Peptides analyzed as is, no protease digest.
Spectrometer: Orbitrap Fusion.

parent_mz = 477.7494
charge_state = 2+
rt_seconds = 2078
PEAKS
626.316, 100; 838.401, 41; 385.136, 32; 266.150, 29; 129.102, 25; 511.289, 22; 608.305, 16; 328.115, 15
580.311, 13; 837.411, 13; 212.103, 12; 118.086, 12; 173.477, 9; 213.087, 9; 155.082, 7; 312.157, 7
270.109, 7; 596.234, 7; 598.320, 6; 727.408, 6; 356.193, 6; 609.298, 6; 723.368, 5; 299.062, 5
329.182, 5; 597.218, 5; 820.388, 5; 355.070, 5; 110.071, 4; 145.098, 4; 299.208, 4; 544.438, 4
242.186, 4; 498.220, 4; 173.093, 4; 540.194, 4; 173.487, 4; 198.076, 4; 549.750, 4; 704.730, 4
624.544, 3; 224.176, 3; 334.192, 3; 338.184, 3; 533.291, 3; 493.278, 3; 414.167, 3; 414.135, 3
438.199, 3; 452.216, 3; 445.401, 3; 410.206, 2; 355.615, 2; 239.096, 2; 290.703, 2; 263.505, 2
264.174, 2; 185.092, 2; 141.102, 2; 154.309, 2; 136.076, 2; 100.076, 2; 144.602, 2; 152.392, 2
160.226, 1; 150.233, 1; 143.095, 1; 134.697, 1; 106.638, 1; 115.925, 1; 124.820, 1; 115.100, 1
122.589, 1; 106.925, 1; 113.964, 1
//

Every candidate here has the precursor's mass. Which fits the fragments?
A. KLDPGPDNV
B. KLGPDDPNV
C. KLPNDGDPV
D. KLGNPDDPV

Answer: B

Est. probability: 99%
Ions assigned:
ion	m/z
y1+	118.086
y3+	329.182
b2+	242.186
b3+	299.208
b5+	511.289
b6+	626.316
b7+	723.368
b8+	837.411
y1-H2O+	100.076
y3-NH3+	312.157
b2-H2O+	224.176
b5-H2O+	493.278
b6-H2O+	608.305
b8-NH3+	820.388
b8-H2O++	410.206
a6+	598.320
int(GPD)	270.109
int(PDD)	328.115
int(GPDD)	385.136